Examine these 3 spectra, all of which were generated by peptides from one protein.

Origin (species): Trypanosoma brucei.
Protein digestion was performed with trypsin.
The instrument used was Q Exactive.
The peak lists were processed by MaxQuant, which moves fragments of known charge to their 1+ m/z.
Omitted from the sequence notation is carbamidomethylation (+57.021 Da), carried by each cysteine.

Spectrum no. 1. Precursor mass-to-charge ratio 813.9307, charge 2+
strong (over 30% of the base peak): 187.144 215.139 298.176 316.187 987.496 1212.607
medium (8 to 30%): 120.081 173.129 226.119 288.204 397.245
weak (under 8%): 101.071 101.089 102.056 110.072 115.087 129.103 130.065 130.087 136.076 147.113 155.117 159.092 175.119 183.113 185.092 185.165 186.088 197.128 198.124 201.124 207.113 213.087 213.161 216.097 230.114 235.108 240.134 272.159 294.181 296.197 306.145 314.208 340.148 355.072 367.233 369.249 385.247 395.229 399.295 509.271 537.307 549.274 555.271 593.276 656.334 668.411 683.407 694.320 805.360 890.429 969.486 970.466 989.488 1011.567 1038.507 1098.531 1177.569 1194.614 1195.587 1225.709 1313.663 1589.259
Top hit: TITVPQPSFFNTFK - 99%
Identified fragments: 101.071 is Imm-Q, 120.081 is Imm-F, 129.103 is y1-H2O, 130.087 is y1-NH3, 147.113 is y1, 173.129 is int(TV-CO), 183.113 is int(TV-H2O), 185.092 is int(PS), 187.144 is a2, 197.128 is b2-H2O, 198.124 is int(PQ-CO), 201.124 is int(TV), 207.113 is int(SF-CO), 215.139 is b2, 216.097 is int(NT), 226.119 is int(PQ), 235.108 is int(SF), 294.181 is y2, 296.197 is int(ITV-H2O), 298.176 is b3-H2O, 314.208 is int(ITV), 316.187 is b3, 395.229 is y3, 397.245 is b4-H2O, 509.271 is y4, 549.274 is y9-H2O^2, 593.276 is int(PSFFN), 656.334 is y5, 694.320 is int(PSFFNT), 969.486 is y8-H2O, 970.466 is y8-NH3, 987.496 is y8, 1098.531 is y9-NH3, 1195.587 is y10-NH3, 1212.607 is y10

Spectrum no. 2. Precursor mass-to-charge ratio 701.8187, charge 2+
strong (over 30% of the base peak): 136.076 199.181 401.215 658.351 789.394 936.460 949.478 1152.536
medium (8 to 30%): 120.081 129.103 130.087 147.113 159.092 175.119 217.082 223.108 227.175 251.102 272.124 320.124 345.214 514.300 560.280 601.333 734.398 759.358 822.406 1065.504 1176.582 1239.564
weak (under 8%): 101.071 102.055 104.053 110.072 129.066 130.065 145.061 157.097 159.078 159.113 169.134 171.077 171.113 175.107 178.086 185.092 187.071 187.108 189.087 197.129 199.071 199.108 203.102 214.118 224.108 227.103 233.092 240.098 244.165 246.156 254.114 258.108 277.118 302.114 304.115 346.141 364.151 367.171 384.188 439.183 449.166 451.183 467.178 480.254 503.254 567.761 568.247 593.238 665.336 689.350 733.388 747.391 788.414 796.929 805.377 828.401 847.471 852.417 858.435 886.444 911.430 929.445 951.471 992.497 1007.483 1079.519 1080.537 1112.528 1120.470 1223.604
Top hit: YSSEFMGSLPER - 99%
Identified fragments: 102.055 is Imm-E, 104.053 is Imm-M, 120.081 is Imm-F, 136.076 is Imm-Y, 145.061 is int(GS), 175.119 is y1, 189.087 is int(SE-CO), 199.071 is int(SE-H2O), 199.108 is int(PE-CO), 217.082 is int(SE), 223.108 is a2, 227.103 is int(PE), 233.092 is b2-H2O, 251.102 is b2, 277.118 is int(EF), 304.115 is int(SSE), 320.124 is b3-H2O, 346.141 is int(SEF-H2O), 364.151 is int(SEF), 384.188 is y3-NH3, 401.215 is y3, 439.183 is a4, 449.166 is b4-H2O, 451.183 is int(SSEF), 467.178 is b4, 514.300 is y4, 567.761 is y10-H2O^2, 601.333 is y5, 658.351 is y6, 789.394 is y7, 936.460 is y8, 1065.504 is y9, 1152.536 is y10, 1239.564 is y11

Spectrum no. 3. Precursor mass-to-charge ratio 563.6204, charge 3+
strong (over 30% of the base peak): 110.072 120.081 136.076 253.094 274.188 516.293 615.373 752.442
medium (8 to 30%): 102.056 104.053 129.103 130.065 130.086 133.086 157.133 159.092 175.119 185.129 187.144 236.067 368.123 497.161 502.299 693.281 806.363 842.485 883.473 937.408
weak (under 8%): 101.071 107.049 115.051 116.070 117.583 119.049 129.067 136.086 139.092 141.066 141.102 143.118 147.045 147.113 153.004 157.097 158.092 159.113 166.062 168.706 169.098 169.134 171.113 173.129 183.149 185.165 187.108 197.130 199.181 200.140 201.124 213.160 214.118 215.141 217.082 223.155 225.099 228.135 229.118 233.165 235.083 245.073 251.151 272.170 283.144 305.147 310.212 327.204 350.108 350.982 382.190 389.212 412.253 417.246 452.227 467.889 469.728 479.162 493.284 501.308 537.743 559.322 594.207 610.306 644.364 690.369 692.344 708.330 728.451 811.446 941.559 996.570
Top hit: DHDEPVLMHLIDVR - 99%
Identified fragments: 102.056 is Imm-E, 104.053 is Imm-M, 110.072 is Imm-H, 158.092 is y1-NH3, 169.134 is int(PV-CO), 175.119 is y1, 185.165 is int(VL-CO), 197.130 is int(PV), 201.124 is int(ID-CO), 213.160 is int(VL), 223.155 is int(HL-CO), 225.099 is a2, 229.118 is int(ID), 235.083 is b2-H2O, 251.151 is int(HL), 253.094 is b2, 274.188 is y2, 310.212 is int(PVL), 350.108 is b3-H2O, 368.123 is b3, 382.190 is int(LMH), 389.212 is y3, 479.162 is b4-H2O, 497.161 is b4, 502.299 is y4, 537.743 is b9^2, 594.207 is b5, 615.373 is y5, 693.281 is b6, 708.330 is b12^2, 752.442 is y6, 806.363 is b7, 883.473 is y7, 937.408 is b8, 996.570 is y8

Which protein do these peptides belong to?
Nucleosome assembly protein, putative (Tb10.61.1330, Q387Z3).

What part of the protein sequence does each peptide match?
YSSEFMGSLPER (38-49), DHDEPVLMHLIDVR (152-165), TITVPQPSFFNTFK (240-253).

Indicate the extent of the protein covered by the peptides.
40 of the 366 residues, or 11%.